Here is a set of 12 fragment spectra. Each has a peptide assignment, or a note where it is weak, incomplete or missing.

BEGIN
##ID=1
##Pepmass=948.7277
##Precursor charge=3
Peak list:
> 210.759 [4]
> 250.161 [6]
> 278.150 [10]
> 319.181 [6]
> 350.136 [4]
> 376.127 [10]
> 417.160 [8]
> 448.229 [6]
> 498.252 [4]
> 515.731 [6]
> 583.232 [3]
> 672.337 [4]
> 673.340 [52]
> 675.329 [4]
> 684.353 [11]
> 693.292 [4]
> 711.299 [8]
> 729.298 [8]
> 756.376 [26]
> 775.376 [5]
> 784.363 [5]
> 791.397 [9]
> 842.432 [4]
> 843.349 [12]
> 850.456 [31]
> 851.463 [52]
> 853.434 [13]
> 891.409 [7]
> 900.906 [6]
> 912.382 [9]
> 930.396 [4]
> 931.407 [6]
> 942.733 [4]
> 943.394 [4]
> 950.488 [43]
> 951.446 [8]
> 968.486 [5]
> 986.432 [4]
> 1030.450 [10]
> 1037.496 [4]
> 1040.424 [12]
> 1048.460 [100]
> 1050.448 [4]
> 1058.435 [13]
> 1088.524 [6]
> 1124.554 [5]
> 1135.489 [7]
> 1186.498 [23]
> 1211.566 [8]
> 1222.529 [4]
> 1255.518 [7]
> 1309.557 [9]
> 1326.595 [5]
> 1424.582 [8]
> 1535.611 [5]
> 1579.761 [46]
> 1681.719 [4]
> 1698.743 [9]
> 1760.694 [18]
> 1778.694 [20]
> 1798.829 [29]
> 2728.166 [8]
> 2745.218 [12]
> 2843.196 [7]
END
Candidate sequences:
1. SR(+6)S(ph)PSQNSQQSFDSSSPPT(ph)PQC(cam)HK(+4) (confidence 99%)
Labelled peaks: y3 (448.229); y5 (673.340); y8 (1048.460); y9 (1135.489); y10 (1222.529); y11 (1309.557); y12 (1424.582); b2 (250.161); b3 (417.160); b6 (729.298); b7 (843.349); b9 (1058.435); b10 (1186.498); b13 (1535.611); y6-H3PO4 (756.376); y7-H3PO4 (853.434); y8-H3PO4 (950.488); y8-H2O (1030.450); y8-H2O²⁺ (515.731); y10-H3PO4 (1124.554); y12-H3PO4 (1326.595); b3-H3PO4 (319.181); b5-H2O (583.232); b6-H2O (711.299); b9-H2O (1040.424); b10-H3PO4 (1088.524); b11-H2O (1255.518); b16-H3PO4 (1698.743); precursor-H2O³⁺ (942.733); internal-SFD (350.136); internal-PPT(ph) (376.127)

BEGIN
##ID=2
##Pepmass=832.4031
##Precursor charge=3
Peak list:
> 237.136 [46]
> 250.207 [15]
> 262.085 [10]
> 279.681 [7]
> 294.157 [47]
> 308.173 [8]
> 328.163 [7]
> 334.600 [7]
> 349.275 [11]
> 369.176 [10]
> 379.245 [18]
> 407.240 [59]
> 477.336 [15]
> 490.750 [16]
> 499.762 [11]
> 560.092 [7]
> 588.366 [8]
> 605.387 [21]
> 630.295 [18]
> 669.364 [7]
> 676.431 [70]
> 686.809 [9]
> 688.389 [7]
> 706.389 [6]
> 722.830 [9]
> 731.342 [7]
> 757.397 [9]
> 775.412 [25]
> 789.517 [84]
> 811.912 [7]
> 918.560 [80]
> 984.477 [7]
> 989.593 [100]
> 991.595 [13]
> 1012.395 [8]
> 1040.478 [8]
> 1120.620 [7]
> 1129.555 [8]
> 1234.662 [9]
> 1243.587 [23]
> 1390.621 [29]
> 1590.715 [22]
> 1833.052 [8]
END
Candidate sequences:
1. VHGLPTTS(ph)PSGM(ox)NMAELAQQVVK(+4) (confidence 85%)
2. VHGLPTTS(ph)PSGMNM(ox)AELAQQVVK(+4) (confidence 10%)
Labelled peaks (first sequence): y2 (250.207); y3 (349.275); y4 (477.336); y5 (605.387); y6 (676.431); y7 (789.517); y8 (918.560); y9 (989.593); y10 (1120.620); y11 (1234.662); y15²⁺ (811.912); b2 (237.136); b3 (294.157); b4 (407.240); b7 (706.389); y5-NH3 (588.366); b7-H2O (688.389); b8-H3PO4 (775.412); a4 (379.245); internal-M(ox)N (262.085); internal-HGL (308.173); internal-AQQ (328.163)

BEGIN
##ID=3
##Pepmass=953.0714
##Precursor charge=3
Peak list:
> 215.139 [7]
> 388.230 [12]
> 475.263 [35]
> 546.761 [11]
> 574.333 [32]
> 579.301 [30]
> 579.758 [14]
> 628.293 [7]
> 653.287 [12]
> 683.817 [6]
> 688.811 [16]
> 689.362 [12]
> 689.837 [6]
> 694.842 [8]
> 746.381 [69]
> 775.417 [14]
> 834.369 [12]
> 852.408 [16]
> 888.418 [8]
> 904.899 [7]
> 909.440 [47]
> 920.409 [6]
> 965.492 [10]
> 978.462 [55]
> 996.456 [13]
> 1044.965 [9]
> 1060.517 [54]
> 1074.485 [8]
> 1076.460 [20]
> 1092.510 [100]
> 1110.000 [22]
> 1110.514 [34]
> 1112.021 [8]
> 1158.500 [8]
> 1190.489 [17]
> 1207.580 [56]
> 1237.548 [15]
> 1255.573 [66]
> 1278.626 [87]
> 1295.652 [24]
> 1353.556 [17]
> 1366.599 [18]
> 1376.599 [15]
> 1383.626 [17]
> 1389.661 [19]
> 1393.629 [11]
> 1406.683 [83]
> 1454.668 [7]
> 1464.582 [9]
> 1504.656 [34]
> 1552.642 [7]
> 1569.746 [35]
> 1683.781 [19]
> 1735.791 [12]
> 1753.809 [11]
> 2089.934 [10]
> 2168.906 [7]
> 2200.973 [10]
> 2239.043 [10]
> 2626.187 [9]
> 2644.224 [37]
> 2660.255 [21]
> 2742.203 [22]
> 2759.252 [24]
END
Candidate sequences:
1. N(deam)GLHRPVS(ph)TDFAQY(ph)NSYGDVSGGVR (confidence 90%)
Labelled peaks: y4 (388.230); y5 (475.263); y6 (574.333); y7 (689.362); y8 (746.381); y9 (909.440); y10 (996.456); y11 (1110.514); y12 (1353.556); y14 (1552.642); y24 (2742.203); b5 (579.301); b7 (775.417); b10 (1158.500); b10²⁺ (579.758); b11²⁺ (653.287); b12 (1376.599); b12²⁺ (688.811); b13 (1504.656); y10-H2O (978.462); y11-H2O (1092.510); y11-H2O²⁺ (546.761); y13-NH3 (1464.582); y22-H3PO4²⁺ (1237.548); y24-H3PO4 (2644.224); b10-H3PO4 (1060.517); b11-H3PO4 (1207.580); b12-H3PO4 (1278.626); b13-H3PO4 (1406.683); precursor-H3PO4³⁺ (920.409)

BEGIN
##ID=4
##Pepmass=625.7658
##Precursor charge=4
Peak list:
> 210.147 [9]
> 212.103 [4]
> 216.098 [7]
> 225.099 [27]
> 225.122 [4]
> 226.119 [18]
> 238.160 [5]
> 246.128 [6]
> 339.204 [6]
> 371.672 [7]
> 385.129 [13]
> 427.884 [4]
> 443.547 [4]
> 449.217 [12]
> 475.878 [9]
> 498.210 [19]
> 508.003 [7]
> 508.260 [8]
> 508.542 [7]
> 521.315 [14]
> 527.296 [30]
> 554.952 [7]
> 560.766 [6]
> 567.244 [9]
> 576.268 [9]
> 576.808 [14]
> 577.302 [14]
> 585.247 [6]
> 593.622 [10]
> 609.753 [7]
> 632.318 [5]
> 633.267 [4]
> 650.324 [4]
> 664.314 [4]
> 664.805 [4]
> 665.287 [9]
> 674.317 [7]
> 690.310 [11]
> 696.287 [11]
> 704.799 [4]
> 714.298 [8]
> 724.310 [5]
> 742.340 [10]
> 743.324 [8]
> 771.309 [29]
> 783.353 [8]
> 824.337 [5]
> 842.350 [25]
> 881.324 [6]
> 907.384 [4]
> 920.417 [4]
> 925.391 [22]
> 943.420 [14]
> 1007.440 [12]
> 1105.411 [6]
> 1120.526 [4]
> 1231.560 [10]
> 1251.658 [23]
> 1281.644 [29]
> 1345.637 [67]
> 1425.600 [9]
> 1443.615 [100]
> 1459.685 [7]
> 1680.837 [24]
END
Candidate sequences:
1. SHC(cam)LSEGATNPQISHSNS(ph)M(ox)QGR(+6) (confidence 65%)
2. SHC(cam)LSEGATNPQISHS(ph)NSM(ox)QGR(+6) (confidence 35%)
Labelled peaks (first sequence): y2 (238.160); y7 (881.324); y9 (1105.411); y10²⁺ (609.753); y12 (1443.615); b2 (225.099); b3 (385.129); b4 (498.210); b5 (585.247); b6 (714.298); b7 (771.309); b8 (842.350); y7-H3PO4 (783.353); y8-H3PO4 (920.417); y9-H3PO4 (1007.440); y10-H3PO4 (1120.526); y10-H3PO4²⁺ (560.766); y12-H3PO4 (1345.637); y12-H2O (1425.600); y13-H3PO4 (1459.685); b5-H2O (567.244); b6-H2O (696.287); b8-H2O (824.337); b9-H2O (925.391); b12-NH3²⁺ (633.267); internal-NP (212.103); internal-TN (216.098); internal-PQ (226.119); internal-PQI (339.204); internal-PQISHS (650.324)

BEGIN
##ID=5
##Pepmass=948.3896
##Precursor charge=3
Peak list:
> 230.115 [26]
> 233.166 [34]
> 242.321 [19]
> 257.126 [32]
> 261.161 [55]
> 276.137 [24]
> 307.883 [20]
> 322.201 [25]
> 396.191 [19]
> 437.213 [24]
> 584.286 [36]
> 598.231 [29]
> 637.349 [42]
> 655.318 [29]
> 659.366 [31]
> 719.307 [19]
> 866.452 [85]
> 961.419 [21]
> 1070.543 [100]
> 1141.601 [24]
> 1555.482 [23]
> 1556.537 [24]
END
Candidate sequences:
1. IFIEDTDS(ph)ET(ph)EDFAGFTQSDLNGK(+4) (confidence 35%)
2. IFIEDT(ph)DS(ph)ETEDFAGFTQSDLNGK(+4) (confidence 35%)
3. IFIEDT(ph)DSET(ph)EDFAGFTQSDLNGK(+4) (confidence 20%)
Labelled peaks (first sequence): y3 (322.201); y6 (637.349); y8 (866.452); y10 (1070.543); y11 (1141.601); b2 (261.161); b12 (1555.482); a2 (233.166); internal-TQ (230.115); internal-FAG (276.137)

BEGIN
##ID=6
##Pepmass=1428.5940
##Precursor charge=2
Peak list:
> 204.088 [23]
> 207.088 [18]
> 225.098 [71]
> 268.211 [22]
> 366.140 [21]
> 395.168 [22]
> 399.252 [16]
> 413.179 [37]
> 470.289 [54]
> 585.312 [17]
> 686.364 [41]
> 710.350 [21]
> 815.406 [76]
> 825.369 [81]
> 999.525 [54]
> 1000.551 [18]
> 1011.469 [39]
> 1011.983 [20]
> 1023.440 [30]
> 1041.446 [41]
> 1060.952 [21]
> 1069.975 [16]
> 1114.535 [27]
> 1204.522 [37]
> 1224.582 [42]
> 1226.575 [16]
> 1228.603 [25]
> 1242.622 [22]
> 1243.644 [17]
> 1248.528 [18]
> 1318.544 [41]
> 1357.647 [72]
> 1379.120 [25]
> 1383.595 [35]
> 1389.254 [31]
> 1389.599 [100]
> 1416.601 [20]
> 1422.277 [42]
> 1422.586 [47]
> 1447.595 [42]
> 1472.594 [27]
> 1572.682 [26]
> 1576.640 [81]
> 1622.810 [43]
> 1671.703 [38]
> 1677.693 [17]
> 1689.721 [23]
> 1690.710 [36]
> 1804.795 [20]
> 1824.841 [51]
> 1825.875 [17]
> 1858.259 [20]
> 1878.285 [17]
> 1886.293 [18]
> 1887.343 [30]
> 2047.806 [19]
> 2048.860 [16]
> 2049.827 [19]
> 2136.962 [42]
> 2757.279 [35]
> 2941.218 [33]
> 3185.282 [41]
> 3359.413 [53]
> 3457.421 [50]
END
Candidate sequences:
1. HSTSPSLDSEYNEELNEDDSQSDEK isolated at M+1 (confidence 90%)
Labelled peaks: b2 (225.098); b4 (413.179); b7 (710.350); b8 (825.369); b10 (1041.446); b11 (1204.522); b12 (1318.544); b13 (1447.595); b14 (1576.640); b15 (1689.721); b18 (2047.806); b2-H2O (207.088); b4-H2O (395.168); b10-H2O (1023.440); b15-H2O (1671.703)

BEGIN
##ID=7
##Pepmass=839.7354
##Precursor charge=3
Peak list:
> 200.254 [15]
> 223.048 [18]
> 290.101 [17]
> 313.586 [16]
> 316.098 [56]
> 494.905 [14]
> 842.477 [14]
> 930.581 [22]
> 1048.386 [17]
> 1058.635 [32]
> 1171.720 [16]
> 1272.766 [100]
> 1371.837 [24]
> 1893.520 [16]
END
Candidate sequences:
1. SMDSSDLS(ph)DGAVTLQEYLELK(+4)K(+4) (confidence 50%)
2. S(ph)MDSSDLSDGAVTLQEYLELK(+4)K(+4) (confidence 30%)
Labelled peaks (first sequence): y7 (930.581); y8 (1058.635); y9 (1171.720); y10 (1272.766); y11 (1371.837); y15-H3PO4²⁺ (842.477); b3-H2O (316.098); b11-H3PO4 (1048.386); internal-DSS (290.101)

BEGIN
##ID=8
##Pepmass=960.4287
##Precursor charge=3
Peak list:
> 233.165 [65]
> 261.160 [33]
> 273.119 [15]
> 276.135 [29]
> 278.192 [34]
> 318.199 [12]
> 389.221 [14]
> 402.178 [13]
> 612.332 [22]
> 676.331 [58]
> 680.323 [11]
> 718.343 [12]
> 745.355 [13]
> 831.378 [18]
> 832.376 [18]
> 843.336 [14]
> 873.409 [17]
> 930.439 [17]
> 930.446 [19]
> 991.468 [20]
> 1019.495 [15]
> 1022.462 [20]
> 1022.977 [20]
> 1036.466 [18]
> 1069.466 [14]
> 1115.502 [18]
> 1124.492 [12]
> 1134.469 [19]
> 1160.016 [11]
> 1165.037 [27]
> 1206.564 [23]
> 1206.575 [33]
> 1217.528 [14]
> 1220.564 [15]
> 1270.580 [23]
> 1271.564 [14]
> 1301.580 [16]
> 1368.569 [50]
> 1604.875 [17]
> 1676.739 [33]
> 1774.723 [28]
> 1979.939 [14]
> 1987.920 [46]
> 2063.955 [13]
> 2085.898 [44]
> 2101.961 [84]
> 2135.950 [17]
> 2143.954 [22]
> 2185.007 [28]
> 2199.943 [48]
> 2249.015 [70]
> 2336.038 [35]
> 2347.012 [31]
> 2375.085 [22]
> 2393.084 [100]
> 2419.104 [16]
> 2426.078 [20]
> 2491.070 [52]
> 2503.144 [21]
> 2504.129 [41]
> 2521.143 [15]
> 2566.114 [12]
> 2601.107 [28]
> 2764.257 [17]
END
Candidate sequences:
1. IFQGSFGGPTLYENPHYQS(ph)PNM(ox)HR(+6) (confidence 99%)
Labelled peaks: y2 (318.199); y5 (676.331); y6 (843.336); y10 (1368.569); y13 (1774.723); y16 (2085.898); y18 (2199.943); y19 (2347.012); y20²⁺ (1217.528); y21 (2491.070); b2 (261.160); b3 (389.221); y5-CH4SO (612.332); y6-H3PO4 (745.355); y8-H3PO4 (1036.466); y10-H3PO4 (1270.580); y13-H3PO4 (1676.739); y16-H3PO4 (1987.920); y17-H3PO4²⁺ (1022.977); y18-H3PO4 (2101.961); y18-CH4SO (2135.950); y19-H3PO4 (2249.015); y21-H3PO4 (2393.084); y22-H3PO4 (2521.143); y22-H2O (2601.107); a2 (233.165); internal-QGS (273.119); internal-FQ (276.135); internal-PTLYEN (718.343)

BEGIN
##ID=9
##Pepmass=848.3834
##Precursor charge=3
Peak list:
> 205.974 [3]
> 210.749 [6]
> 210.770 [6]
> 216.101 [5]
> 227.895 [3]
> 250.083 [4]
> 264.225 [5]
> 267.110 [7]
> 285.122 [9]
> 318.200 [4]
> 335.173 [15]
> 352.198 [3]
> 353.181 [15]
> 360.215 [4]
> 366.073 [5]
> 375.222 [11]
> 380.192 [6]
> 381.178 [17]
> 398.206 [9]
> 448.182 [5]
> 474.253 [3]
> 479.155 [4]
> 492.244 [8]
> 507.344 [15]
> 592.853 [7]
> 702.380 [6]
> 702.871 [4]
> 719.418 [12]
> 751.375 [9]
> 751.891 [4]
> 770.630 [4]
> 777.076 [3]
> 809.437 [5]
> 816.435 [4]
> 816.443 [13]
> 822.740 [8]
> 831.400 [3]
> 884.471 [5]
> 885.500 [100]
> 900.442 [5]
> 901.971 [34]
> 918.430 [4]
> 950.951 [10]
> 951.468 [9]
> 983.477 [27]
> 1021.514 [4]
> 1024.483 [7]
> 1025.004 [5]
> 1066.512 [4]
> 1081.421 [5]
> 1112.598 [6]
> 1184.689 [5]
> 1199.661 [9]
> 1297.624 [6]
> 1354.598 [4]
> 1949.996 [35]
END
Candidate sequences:
1. QSS(ph)IFGGADVGFSGGIPS(ph)PDK(+4)GHR(+6) (confidence 65%)
2. QS(ph)SIFGGADVGFSGGIPS(ph)PDK(+4)GHR(+6) (confidence 30%)
Labelled peaks (first sequence): y2 (318.200); y3 (375.222); y4 (507.344); y6 (719.418); y6²⁺ (360.215); y8 (983.477); y8²⁺ (492.244); y12 (1297.624); y14²⁺ (751.375); y19²⁺ (950.951); y20²⁺ (1024.483); b2 (216.101); y6-NH3 (702.380); y8-H3PO4 (885.500); y12-H3PO4 (1199.661); y16-H3PO4²⁺ (809.437); y19-H3PO4²⁺ (901.971); y20-H3PO4 (1949.996); b3-H3PO4 (285.122); b3-NH3 (366.073); b4-H3PO4 (398.206); b4-NH3 (479.155); b11-H2O (1081.421)

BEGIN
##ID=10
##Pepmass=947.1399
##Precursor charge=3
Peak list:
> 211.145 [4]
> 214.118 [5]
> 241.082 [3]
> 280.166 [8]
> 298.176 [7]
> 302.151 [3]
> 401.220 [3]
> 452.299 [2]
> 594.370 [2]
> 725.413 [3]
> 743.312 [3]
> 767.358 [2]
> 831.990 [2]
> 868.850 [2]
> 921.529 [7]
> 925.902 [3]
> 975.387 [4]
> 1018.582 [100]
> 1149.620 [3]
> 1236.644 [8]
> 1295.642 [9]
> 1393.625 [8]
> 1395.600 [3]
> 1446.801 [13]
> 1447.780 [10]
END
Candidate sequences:
1. YSPPS(ph)PGVQPFGVPLSMPPVMAAALSR(+6) (confidence 45%)
2. YS(ph)PPSPGVQPFGVPLSMPPVMAAALSR(+6) (confidence 40%)
Labelled peaks (first sequence): y4 (452.299); y6 (594.370); y7 (725.413); y9 (921.529); y10 (1018.582); y11 (1149.620); y12 (1236.644); y14 (1446.801); b13 (1393.625); b8-H3PO4 (767.358); b9-H2O (975.387); b13-H3PO4 (1295.642); internal-PL (211.145); internal-AAA (214.118); internal-PLS-H2O (280.166); internal-PLS (298.176); internal-PFG (302.151); internal-PFGV (401.220)

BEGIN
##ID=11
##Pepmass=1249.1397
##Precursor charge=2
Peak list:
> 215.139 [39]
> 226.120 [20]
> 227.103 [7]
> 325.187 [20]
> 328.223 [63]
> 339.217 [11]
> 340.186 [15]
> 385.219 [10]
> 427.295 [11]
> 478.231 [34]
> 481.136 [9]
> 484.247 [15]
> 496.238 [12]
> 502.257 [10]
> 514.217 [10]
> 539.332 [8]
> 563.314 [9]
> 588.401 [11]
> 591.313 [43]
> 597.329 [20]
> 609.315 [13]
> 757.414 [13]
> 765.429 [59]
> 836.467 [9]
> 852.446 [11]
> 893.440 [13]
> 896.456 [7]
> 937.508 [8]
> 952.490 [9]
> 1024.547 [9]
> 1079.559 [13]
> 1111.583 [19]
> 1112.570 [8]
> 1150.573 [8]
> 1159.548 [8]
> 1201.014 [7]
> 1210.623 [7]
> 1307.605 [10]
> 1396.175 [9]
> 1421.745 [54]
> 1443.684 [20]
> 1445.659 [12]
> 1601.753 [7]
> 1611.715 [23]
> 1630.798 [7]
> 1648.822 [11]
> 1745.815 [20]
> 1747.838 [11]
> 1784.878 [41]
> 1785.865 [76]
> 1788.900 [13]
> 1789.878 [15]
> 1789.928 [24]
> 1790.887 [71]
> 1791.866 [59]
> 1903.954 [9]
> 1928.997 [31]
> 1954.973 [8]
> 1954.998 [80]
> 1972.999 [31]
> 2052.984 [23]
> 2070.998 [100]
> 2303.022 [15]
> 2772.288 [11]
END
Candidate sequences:
1. TLLVPQVGTS(ph)PNVSSTAPESITSK(+4) (confidence 75%)
2. TLLVPQVGT(ph)SPNVSSTAPESITSK(+4) (confidence 20%)
Labelled peaks (first sequence): y3 (339.217); y5 (539.332); y7 (765.429); y8 (836.467); y9 (937.508); y10 (1024.547); y11 (1111.583); y14 (1421.745); y20 (2070.998); b2 (215.139); b3 (328.223); b4 (427.295); y17-H3PO4 (1648.822); y20-H3PO4 (1972.999); y20-H2O (2052.984); internal-VPQ (325.187)

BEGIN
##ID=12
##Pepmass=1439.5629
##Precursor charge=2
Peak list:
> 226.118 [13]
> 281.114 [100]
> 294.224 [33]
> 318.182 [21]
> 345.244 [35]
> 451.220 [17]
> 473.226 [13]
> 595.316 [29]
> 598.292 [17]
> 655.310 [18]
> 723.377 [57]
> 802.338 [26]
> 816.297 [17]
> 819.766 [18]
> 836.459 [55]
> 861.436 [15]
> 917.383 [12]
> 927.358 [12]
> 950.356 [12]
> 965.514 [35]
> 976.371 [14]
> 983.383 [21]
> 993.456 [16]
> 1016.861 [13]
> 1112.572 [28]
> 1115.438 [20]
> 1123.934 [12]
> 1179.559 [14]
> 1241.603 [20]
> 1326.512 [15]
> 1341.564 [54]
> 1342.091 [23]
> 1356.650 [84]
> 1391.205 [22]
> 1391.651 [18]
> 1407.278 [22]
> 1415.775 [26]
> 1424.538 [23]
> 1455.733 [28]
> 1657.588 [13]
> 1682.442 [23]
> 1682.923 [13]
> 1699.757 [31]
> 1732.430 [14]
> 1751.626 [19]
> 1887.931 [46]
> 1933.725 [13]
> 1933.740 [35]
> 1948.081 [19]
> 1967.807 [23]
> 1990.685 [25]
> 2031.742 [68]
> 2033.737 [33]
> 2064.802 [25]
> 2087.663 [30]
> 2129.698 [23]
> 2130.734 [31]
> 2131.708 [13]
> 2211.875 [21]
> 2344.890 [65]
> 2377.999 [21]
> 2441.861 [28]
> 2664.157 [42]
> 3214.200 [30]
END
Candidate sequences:
1. DS(ph)AQLS(ph)DSGSADEVDEFEIQDADIR(+6) (confidence 30%)
2. DSAQLS(ph)DS(ph)GSADEVDEFEIQDADIR(+6) (confidence 15%)
3. DS(ph)AQLSDS(ph)GSADEVDEFEIQDADIR(+6) (confidence 15%)
4. DSAQLS(ph)DSGS(ph)ADEVDEFEIQDADIR(+6) (confidence 15%)
Labelled peaks (first sequence): y2 (294.224); y5 (595.316); y6 (723.377); y7 (836.459); y8 (965.514); y9 (1112.572); y10 (1241.603); y11 (1356.650); y12 (1455.733); y14 (1699.757); b14-H3PO4 (1424.538)

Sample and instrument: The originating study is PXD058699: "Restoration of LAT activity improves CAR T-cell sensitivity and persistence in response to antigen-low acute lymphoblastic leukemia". The sample material stems from Homo sapiens. Protease for the digest: trypsin. MS used: Q Exactive HF-X. The peak lists were processed by MaxQuant, which moves fragments of known charge to their 1+ m/z.